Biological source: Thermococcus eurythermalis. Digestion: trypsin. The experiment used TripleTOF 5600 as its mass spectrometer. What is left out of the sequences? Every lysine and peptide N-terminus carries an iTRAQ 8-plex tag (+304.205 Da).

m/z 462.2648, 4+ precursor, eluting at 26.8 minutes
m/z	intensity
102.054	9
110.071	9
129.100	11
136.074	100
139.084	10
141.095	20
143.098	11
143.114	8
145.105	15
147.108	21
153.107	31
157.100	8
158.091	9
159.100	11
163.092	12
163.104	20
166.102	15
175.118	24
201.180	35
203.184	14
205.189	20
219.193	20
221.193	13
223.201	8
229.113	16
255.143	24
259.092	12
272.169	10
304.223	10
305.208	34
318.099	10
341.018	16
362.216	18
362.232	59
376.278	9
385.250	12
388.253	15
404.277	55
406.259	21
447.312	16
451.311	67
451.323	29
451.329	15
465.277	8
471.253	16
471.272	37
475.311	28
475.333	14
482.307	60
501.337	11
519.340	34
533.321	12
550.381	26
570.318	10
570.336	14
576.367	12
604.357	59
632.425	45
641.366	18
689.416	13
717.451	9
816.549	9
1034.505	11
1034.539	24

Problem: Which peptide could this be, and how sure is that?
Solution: GLELDSDYVVK
How sure: 99%

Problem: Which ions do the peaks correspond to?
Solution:
ion	m/z
y1	451.323
y2	550.381
b1	362.232
b2	475.311
b3	604.357
b4	717.451
b7	1034.539
y3-17	632.425
a2	447.312
a3	576.367
Imm-E	102.054
Imm-Y	136.074
tag ion	305.208

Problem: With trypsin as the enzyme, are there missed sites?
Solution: Missed sites: 0.